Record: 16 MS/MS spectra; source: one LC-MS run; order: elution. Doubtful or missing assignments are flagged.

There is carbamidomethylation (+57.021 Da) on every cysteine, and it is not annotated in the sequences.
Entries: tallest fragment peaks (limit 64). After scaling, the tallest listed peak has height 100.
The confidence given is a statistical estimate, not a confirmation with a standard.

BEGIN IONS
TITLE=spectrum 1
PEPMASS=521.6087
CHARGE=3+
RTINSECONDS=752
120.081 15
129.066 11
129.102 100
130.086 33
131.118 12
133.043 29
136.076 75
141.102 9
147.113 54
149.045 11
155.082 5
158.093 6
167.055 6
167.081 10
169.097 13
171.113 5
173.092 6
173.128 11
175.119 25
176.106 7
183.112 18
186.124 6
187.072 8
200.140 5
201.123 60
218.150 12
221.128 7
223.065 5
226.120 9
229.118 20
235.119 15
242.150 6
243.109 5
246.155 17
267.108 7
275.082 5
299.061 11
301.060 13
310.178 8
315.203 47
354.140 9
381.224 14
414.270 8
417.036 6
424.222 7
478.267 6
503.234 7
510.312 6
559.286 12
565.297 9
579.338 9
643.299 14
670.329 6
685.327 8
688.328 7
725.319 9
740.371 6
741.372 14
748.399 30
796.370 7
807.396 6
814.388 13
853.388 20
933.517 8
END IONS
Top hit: ARKPGSIGACSYPAK
Confidence: confident
Cleavages seen: 9 of 14; Residues whose order the peaks leave open: A1-G5, S6-I7
Peak labels: 129.102 y(1)-H2O, 130.086 y(1)-NH3, 133.043 imm. C(cam), 136.076 imm. Y, 147.113 y(1), 200.140 y(2)-H2O, 201.123 y(2)-NH3, 218.150 y(2), 242.150 internal-IGA, 315.203 y(3), 478.267 y(4), 510.312 b(5), 565.297 y(5), 579.338 b(6)-H2O, 725.319 y(6), 796.370 y(7), 853.388 y(8)

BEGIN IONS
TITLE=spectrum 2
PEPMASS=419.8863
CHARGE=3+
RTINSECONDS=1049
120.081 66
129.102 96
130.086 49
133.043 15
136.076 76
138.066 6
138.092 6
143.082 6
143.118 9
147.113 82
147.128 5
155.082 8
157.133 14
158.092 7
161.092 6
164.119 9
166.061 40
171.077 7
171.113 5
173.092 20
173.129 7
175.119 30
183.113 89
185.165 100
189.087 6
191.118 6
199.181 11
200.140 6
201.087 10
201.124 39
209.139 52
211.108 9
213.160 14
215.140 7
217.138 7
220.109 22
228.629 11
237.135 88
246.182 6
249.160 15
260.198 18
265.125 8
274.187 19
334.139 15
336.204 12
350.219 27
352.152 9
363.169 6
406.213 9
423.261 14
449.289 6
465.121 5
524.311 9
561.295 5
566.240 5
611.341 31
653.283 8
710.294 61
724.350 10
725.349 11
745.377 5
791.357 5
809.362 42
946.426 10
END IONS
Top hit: VIVHVGSCCVK
Confidence: confident
Cleavages seen: 9 of 10; Residues whose order the peaks leave open: V1-I2
Peak labels: 129.102 y(1)-H2O, 130.086 y(1)-NH3, 133.043 imm. C(cam), 147.113 y(1), 185.165 a(2), 213.160 b(2), 246.182 y(2), 336.204 internal-VHV, 350.219 internal-IVH, 406.213 y(3), 449.289 b(4), 465.121 internal-GSCC, 566.240 y(4), 653.283 y(5), 710.294 y(6), 791.357 y(7)-H2O, 809.362 y(7), 946.426 y(8)

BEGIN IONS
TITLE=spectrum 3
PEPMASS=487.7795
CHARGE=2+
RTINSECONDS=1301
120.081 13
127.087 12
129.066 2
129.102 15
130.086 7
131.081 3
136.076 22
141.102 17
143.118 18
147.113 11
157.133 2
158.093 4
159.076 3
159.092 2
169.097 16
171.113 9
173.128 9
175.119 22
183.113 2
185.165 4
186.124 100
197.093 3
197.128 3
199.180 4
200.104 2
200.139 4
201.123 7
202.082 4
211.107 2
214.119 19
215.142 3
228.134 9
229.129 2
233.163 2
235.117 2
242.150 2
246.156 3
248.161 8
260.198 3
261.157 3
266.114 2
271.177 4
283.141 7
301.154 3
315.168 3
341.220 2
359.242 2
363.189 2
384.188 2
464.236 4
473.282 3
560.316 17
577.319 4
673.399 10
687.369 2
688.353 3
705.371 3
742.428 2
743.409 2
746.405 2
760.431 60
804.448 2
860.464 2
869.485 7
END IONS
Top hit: GLVQITDTK
Confidence: probable
Cleavages seen: 7 of 8; Residues whose order the peaks leave open: G1-L2
Peak labels: 129.102 y(1)-H2O, 130.086 y(1)-NH3, 143.118 a(2), 147.113 y(1), 171.113 b(2), 248.161 y(2), 363.189 y(3), 464.236 y(4), 577.319 y(5), 687.369 y(6)-H2O, 688.353 y(6)-NH3, 705.371 y(6), 804.448 y(7)

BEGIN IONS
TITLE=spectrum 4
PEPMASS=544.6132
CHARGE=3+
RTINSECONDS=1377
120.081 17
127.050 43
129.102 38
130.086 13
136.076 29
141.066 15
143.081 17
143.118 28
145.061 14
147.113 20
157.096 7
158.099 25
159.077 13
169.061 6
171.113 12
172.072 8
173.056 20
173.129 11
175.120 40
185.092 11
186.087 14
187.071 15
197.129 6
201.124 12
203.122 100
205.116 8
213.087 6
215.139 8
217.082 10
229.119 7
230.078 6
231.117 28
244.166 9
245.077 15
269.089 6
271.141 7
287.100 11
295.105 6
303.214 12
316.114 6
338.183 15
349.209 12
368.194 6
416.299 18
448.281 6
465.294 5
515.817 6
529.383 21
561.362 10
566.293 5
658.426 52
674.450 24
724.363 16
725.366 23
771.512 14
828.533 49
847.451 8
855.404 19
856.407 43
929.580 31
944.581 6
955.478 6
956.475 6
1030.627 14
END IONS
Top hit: GDNADETTGIEIIKR
Confidence: confident
Cleavages seen: 11 of 14; Residues whose order the peaks leave open: G1-D2, A4-E6
Peak labels: 145.061 a(2), 173.056 b(2), 175.120 y(1), 269.089 b(3)-H2O, 287.100 b(3), 303.214 y(2), 316.114 internal-ADE, 416.299 y(3), 465.294 y(8)²⁺, 515.817 y(9)²⁺, 529.383 y(4), 658.426 y(5), 771.512 y(6), 828.533 y(7), 929.580 y(8), 1030.627 y(9)

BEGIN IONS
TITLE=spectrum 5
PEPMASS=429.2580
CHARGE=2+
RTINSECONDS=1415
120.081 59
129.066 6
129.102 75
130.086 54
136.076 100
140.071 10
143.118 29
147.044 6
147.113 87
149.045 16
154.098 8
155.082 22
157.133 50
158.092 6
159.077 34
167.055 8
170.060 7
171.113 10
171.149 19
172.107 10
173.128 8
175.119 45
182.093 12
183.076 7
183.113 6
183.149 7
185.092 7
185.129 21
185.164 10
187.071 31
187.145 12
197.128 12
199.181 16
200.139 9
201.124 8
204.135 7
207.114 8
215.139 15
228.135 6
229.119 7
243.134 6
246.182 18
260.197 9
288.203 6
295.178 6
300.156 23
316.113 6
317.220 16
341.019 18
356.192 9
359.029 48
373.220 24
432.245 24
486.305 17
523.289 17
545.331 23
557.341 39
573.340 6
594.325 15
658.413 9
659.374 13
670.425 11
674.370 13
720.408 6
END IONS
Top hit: QALLDAVK
Confidence: confident
Cleavages seen: 6 of 7; Residues whose order the peaks leave open: Q1-A2
Peak labels: 129.102 y(1)-H2O, 130.086 y(1)-NH3, 147.113 y(1), 172.107 a(2), 182.093 b(2)-H2O, 183.076 b(2)-NH3, 246.182 y(2), 295.178 b(3)-H2O, 300.156 internal-LDA, 317.220 y(3), 432.245 y(4), 523.289 b(5)-H2O, 545.331 y(5), 594.325 b(6)-H2O, 658.413 y(6)

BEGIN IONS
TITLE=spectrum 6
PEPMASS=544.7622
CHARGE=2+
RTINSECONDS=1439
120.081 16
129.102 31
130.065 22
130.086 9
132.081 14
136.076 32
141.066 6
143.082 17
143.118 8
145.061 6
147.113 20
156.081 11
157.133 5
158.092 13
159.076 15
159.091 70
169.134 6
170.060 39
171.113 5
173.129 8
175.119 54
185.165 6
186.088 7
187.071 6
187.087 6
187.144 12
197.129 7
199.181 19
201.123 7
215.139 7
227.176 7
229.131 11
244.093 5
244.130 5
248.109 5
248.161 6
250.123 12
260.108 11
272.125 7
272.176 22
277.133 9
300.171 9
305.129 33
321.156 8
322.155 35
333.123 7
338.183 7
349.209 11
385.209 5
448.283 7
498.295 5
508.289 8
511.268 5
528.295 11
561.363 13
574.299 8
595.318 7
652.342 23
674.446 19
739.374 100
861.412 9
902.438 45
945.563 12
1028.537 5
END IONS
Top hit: WYSGSGIYR
Confidence: confident
Cleavages seen: 7 of 8; Residues whose order the peaks leave open: G6-I7
Peak labels: 136.076 imm. Y, 143.118 internal-GI-CO, 145.061 internal-SG, 158.092 y(1)-NH3, 159.091 imm. W, 171.113 internal-GI, 175.119 y(1), 321.156 y(2)-NH3, 322.155 a(2), 338.183 y(2), 508.289 y(4), 595.318 y(5), 652.342 y(6), 739.374 y(7), 902.438 y(8)

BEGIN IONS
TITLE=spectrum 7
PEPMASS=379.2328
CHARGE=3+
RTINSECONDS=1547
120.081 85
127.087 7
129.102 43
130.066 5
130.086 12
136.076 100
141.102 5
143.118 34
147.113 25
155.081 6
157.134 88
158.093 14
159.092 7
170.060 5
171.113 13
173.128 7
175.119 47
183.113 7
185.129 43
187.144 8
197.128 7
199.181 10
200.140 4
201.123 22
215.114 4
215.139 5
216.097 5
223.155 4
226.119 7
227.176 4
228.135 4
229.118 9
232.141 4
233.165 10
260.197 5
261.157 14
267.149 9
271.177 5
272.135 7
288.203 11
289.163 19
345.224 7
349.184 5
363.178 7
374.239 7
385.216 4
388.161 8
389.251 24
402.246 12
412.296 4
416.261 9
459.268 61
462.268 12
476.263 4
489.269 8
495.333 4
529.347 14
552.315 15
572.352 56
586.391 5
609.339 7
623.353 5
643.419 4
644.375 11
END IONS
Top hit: KLGLTAYTLR
Confidence: confident
Cleavages seen: 6 of 9; Residues whose order the peaks leave open: K1-L4
Peak labels: 136.076 imm. Y, 141.102 b(3)-H2O²⁺, 158.093 y(1)-NH3, 175.119 y(1), 271.177 y(2)-NH3, 288.203 y(2), 389.251 y(3), 412.296 b(4), 495.333 b(5)-H2O, 552.315 y(4), 623.353 y(5)

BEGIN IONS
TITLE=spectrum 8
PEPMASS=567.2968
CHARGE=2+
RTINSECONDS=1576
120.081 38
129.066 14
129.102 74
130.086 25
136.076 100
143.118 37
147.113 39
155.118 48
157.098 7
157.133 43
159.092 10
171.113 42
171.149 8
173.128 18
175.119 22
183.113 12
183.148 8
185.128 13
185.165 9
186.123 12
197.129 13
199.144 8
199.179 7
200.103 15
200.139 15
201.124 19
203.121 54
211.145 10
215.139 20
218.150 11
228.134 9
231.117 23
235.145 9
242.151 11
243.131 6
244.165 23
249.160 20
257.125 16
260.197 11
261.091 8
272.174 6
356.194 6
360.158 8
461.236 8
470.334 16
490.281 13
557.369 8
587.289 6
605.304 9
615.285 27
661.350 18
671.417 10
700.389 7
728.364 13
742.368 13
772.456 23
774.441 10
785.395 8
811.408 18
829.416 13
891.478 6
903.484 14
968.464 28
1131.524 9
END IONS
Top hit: VMEISLDQAK
Confidence: confident
Cleavages seen: 6 of 9; Residues whose order the peaks leave open: V1-M2, S5-L6, D7-Q8
Peak labels: 129.102 y(1)-H2O, 130.086 y(1)-NH3, 147.113 y(1), 200.139 y(2)-H2O, 201.124 y(2)-NH3, 203.121 a(2), 218.150 y(2), 231.117 b(2), 360.158 b(3), 461.236 y(4), 661.350 y(6), 774.441 y(7), 903.484 y(8)

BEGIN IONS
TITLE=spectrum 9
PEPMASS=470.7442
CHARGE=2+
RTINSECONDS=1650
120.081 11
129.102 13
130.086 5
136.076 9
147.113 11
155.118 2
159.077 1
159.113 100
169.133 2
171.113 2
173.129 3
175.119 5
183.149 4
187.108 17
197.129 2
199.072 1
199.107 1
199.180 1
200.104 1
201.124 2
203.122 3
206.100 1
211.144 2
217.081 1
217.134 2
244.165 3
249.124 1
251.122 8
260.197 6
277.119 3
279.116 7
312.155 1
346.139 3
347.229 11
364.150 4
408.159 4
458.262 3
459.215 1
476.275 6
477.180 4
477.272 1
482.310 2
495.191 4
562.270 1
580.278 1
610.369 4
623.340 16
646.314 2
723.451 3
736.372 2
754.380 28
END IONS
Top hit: SVMFESLK
Confidence: confident
Cleavages seen: 6 of 7; Residues whose order the peaks leave open: S1-V2
Peak labels: 120.081 imm. F, 129.102 y(1)-H2O, 130.086 y(1)-NH3, 147.113 y(1), 159.113 a(2), 173.129 internal-SL-CO, 187.108 b(2), 199.072 internal-ES-H2O, 201.124 internal-SL, 217.081 internal-ES, 249.124 internal-FE-CO, 251.122 internal-MF-CO, 260.197 y(2), 277.119 internal-FE, 279.116 internal-MF, 346.139 internal-FES-H2O, 347.229 y(3), 364.150 internal-FES, 408.159 internal-MFE, 458.262 y(4)-H2O, 476.275 y(4), 495.191 internal-MFES, 623.340 y(5), 736.372 y(6)-H2O, 754.380 y(6)

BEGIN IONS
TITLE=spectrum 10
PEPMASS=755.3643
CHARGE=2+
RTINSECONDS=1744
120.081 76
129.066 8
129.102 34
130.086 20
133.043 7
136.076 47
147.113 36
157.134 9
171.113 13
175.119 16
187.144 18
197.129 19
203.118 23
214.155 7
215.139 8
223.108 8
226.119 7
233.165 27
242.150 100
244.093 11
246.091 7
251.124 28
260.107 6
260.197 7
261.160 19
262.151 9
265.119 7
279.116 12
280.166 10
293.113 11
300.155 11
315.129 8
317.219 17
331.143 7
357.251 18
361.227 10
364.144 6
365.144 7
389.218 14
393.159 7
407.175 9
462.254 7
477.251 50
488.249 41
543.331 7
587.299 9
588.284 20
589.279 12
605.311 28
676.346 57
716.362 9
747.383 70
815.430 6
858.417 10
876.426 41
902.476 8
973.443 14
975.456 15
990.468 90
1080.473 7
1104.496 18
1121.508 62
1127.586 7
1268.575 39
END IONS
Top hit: GAIFMNEAAQCGLK
Confidence: confident
Cleavages seen: 12 of 13; Residues whose order the peaks leave open: G1-A2
Peak labels: 120.081 imm. F, 129.066 b(2), 129.102 y(1)-H2O, 130.086 y(1)-NH3, 133.043 imm. C(cam), 147.113 y(1), 171.113 internal-GL, 214.155 a(3), 233.165 internal-IF-CO, 242.150 b(3), 244.093 internal-NE, 246.091 internal-MN, 260.197 y(2), 261.160 internal-IF, 279.116 internal-FM, 315.129 internal-NEA, 317.219 y(3), 331.143 internal-CGL, 361.227 a(4), 389.218 b(4), 393.159 internal-FMN, 477.251 y(4), 588.284 y(5)-NH3, 605.311 y(5), 676.346 y(6), 747.383 y(7), 858.417 y(8)-H2O, 876.426 y(8), 973.443 y(9)-NH3, 990.468 y(9), 1121.508 y(10), 1268.575 y(11)

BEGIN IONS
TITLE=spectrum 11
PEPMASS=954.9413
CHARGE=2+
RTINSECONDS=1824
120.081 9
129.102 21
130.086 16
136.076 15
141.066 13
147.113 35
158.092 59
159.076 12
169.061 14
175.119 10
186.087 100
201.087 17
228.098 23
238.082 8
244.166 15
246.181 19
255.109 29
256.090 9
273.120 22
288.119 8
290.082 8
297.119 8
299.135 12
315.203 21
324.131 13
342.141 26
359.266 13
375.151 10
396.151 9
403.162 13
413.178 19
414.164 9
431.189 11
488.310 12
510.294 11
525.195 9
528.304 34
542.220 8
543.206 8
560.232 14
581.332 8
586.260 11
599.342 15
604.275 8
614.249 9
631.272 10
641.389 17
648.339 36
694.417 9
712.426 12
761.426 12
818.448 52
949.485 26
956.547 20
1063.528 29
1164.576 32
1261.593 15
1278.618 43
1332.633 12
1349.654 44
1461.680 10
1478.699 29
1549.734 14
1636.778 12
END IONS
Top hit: NASSAEANTNMGLCELVK
Confidence: confident
Cleavages seen: 16 of 17; Residues whose order the peaks leave open: N1-A2
Peak labels: 129.102 y(1)-H2O, 130.086 y(1)-NH3, 141.066 internal-AS-H2O, 147.113 y(1), 158.092 a(2), 159.076 internal-AS, 169.061 b(2)-NH3, 186.087 b(2), 201.087 internal-AE, 246.181 y(2), 255.109 b(3)-H2O, 256.090 b(3)-NH3, 273.120 b(3), 288.119 internal-SAE, 290.082 internal-CE, 342.141 b(4)-H2O, 359.266 y(3), 375.151 internal-SSAE, 403.162 internal-LCE, 413.178 b(5)-H2O, 414.164 b(5)-NH3, 431.189 b(5), 488.310 y(4), 542.220 b(6)-H2O, 543.206 b(6)-NH3, 560.232 b(6), 631.272 b(7), 648.339 y(5), 761.426 y(6), 818.448 y(7), 949.485 y(8), 1063.528 y(9), 1164.576 y(10), 1261.593 y(11)-NH3, 1278.618 y(11), 1332.633 y(12)-NH3, 1349.654 y(12), 1461.680 y(13)-NH3, 1478.699 y(13), 1549.734 y(14), 1636.778 y(15)

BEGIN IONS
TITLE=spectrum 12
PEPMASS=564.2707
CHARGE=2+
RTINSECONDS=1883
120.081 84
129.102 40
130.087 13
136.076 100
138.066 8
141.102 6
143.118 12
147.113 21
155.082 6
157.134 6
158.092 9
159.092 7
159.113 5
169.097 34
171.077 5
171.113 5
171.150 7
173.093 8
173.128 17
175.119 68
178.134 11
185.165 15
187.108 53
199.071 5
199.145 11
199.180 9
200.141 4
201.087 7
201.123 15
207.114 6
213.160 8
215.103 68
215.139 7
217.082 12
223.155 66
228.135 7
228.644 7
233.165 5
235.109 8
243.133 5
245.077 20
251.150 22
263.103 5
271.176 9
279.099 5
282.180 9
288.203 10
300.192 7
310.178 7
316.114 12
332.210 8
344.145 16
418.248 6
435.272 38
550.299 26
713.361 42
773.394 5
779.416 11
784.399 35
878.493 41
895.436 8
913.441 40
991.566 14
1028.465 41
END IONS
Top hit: VDEAYDFLR
Confidence: confident
Cleavages seen: 8 of 8; Residues whose order the peaks leave open: none
Peak labels: 120.081 imm. F, 136.076 imm. Y, 158.092 y(1)-NH3, 173.093 internal-EA-CO, 175.119 y(1), 187.108 a(2), 201.087 internal-EA, 207.114 internal-AY-CO, 215.103 b(2), 217.082 internal-DE-CO, 235.109 internal-AY, 245.077 internal-DE, 263.103 internal-DF, 271.176 y(2)-NH3, 279.099 internal-YD, 288.203 y(2), 316.114 internal-DEA, 344.145 b(3), 418.248 y(3)-NH3, 435.272 y(3), 550.299 y(4), 713.361 y(5), 784.399 y(6), 895.436 y(7)-H2O, 913.441 y(7), 1028.465 y(8)

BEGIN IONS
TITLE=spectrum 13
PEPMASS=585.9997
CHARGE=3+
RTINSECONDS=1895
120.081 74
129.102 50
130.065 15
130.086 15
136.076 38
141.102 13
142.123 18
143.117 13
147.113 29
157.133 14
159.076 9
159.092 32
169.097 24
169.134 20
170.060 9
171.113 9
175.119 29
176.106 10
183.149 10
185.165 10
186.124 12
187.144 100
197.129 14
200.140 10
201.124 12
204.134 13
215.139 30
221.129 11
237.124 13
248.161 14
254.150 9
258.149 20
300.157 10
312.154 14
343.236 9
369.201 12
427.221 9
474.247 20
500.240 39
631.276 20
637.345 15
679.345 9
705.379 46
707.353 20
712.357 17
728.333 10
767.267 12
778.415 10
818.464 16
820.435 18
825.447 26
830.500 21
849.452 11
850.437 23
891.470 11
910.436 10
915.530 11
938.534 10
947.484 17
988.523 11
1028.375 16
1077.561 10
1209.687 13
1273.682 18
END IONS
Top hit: VNGKPLTDIIGTDALTK
Confidence: probable
Cleavages seen: 6 of 16; Residues whose order the peaks leave open: V1-D8, G11-T12, D13-L15
Peak labels: 129.102 y(1)-H2O, 130.086 y(1)-NH3, 147.113 y(1), 186.124 a(2), 248.161 y(2), 343.236 y(3)-H2O, 705.379 y(7), 818.464 y(8), 825.447 b(8), 938.534 b(9), 1209.687 b(12)

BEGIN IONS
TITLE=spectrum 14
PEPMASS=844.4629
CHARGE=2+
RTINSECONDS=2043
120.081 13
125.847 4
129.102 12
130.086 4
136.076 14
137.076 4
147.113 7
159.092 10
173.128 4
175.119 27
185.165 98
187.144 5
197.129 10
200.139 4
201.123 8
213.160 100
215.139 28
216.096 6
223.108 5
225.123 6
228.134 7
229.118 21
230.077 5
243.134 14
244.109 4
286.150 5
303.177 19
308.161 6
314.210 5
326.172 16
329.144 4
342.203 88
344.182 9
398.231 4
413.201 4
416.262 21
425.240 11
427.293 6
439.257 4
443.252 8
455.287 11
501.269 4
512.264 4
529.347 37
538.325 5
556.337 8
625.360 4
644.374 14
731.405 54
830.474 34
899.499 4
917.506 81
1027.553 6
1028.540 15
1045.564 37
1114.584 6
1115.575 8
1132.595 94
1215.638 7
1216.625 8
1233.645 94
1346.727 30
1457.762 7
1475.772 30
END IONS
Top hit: IVELTSQSVSDIIQR
Confidence: confident
Cleavages seen: 13 of 14; Residues whose order the peaks leave open: I1-V2
Peak labels: 175.119 y(1), 185.165 a(2), 187.144 internal-LT-CO, 197.129 internal-LT-H2O, 201.123 internal-VE-CO, 213.160 b(2), 215.139 internal-LT, 225.123 internal-EL-H2O, 229.118 internal-VE, 243.134 internal-EL, 286.150 y(2)-NH3, 303.177 y(2), 314.210 a(3), 326.172 internal-ELT-H2O, 342.203 b(3), 344.182 internal-ELT, 416.262 y(3), 427.293 a(4), 443.252 internal-VELT, 455.287 b(4), 529.347 y(4), 538.325 b(5)-H2O, 556.337 b(5), 625.360 b(6)-H2O, 644.374 y(5), 731.405 y(6), 830.474 y(7), 899.499 y(8)-H2O, 917.506 y(8), 1027.553 y(9)-H2O, 1028.540 y(9)-NH3, 1045.564 y(9), 1114.584 y(10)-H2O, 1115.575 y(10)-NH3, 1132.595 y(10), 1215.638 y(11)-H2O, 1216.625 y(11)-NH3, 1233.645 y(11), 1346.727 y(12), 1457.762 y(13)-H2O, 1475.772 y(13)

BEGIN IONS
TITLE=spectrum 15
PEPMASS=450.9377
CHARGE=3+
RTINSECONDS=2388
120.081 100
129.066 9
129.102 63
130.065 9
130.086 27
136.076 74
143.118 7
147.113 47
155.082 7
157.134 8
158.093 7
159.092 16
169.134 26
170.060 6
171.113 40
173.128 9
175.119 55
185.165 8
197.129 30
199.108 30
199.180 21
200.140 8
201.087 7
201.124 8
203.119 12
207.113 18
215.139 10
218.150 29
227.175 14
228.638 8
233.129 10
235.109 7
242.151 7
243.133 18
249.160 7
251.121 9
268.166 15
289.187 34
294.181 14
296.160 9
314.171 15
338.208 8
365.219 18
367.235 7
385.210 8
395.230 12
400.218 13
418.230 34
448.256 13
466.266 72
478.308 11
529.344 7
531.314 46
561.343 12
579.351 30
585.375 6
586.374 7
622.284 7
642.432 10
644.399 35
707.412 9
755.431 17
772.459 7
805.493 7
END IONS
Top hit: TPPVAIQLLEAAK
Confidence: confident
Cleavages seen: 11 of 12; Residues whose order the peaks leave open: T1-P2
Peak labels: 129.102 y(1)-H2O, 130.086 y(1)-NH3, 147.113 y(1), 169.134 internal-PV-CO, 171.113 a(2), 197.129 internal-PV, 199.108 b(2), 199.180 internal-LL-CO, 200.140 y(2)-H2O, 201.087 internal-EA, 201.124 y(2)-NH3, 215.139 internal-LE-CO, 218.150 y(2), 227.175 internal-LL, 242.151 internal-IQ, 243.133 internal-LE, 268.166 a(3), 289.187 y(3), 294.181 internal-PPV, 296.160 b(3), 314.171 internal-LEA, 365.219 internal-PPVA, 367.235 a(4), 385.210 internal-LEAA, 395.230 b(4), 400.218 y(4)-H2O, 418.230 y(4), 448.256 b(5)-H2O, 466.266 b(5), 531.314 y(5), 561.343 b(6)-H2O, 579.351 b(6), 644.399 y(6), 707.412 b(7), 755.431 y(7)-NH3, 772.459 y(7)

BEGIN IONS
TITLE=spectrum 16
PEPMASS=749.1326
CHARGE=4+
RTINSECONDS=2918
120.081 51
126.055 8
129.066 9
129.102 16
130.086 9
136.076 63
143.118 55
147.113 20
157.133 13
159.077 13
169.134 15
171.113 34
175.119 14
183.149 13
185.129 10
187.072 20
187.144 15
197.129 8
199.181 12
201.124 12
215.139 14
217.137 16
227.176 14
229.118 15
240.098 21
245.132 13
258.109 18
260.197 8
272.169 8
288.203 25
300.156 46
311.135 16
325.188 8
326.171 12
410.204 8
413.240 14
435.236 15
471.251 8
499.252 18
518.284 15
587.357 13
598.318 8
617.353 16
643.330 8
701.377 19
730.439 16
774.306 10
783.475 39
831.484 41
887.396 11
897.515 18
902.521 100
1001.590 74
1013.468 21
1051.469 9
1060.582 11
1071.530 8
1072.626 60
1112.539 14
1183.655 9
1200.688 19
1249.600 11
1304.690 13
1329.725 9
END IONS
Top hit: DALILMITNPLDVATYHVSTQFDYPR
Confidence: possible
Lower-ranked matches: DAIILMITNPLDVATYHVSTQFDYPR [possible]
Leucine and isoleucine cannot be told apart here.
Peak labels for the leading candidate: 120.081 imm. F, 136.076 imm. Y, 159.077 a(2), 175.119 y(1), 187.072 b(2), 272.169 y(2), 300.156 b(3), 325.188 internal-NPL, 326.171 internal-PLD, 413.240 b(4), 435.236 y(3), 1013.468 y(8), 1112.539 y(9), 1249.600 y(10)

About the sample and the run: Digestion: trypsin. Tandem mass spectra were obtained on Q Exactive HF by means of HCD fragmentation.